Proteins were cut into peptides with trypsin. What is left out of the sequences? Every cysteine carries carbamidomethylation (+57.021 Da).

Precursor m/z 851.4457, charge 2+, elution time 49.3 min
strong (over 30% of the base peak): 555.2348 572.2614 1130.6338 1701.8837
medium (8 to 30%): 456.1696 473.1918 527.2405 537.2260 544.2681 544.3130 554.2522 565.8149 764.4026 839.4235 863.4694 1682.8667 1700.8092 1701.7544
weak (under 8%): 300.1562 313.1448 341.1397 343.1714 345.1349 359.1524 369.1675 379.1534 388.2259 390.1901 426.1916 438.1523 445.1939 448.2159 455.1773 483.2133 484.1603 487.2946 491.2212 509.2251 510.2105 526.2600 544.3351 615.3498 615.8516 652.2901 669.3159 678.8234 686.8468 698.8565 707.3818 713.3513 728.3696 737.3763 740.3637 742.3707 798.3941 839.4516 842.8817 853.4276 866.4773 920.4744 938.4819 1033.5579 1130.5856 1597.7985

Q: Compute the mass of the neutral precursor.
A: 1700.877 Da. Working: subtract the proton mass 1.00728 from the m/z, then multiply by 2.

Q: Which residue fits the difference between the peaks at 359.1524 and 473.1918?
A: A gap of 114.0394 fits asparagine (N), residue mass 114.0429.

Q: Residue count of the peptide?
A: 18 amino acid residues.

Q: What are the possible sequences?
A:
#1 AGTENVPGIVGYGVAAAR, probability 99%

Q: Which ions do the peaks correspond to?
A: y4 at 388.2259, y5 at 487.2946, y6 at 544.3130, y7 at 707.3818, y8 at 764.4026, y9 at 863.4694, y11 at 1033.5579, y12 at 1130.6338, y12++ at 565.8149, y13++ at 615.3498, b4 at 359.1524, b5 at 473.1918, b6 at 572.2614, b7 at 669.3159, b9 at 839.4235, b10 at 938.4819, y15-NH3++ at 728.3696, b4-H2O at 341.1397, b5-H2O at 455.1773, b5-NH3 at 456.1696, b6-H2O at 554.2522, b6-NH3 at 555.2348, b7-NH3 at 652.2901, b10-H2O at 920.4744, a6 at 544.2681, precursor at 1701.8837, TEN internal at 345.1349, y13++ M+1 at 615.8516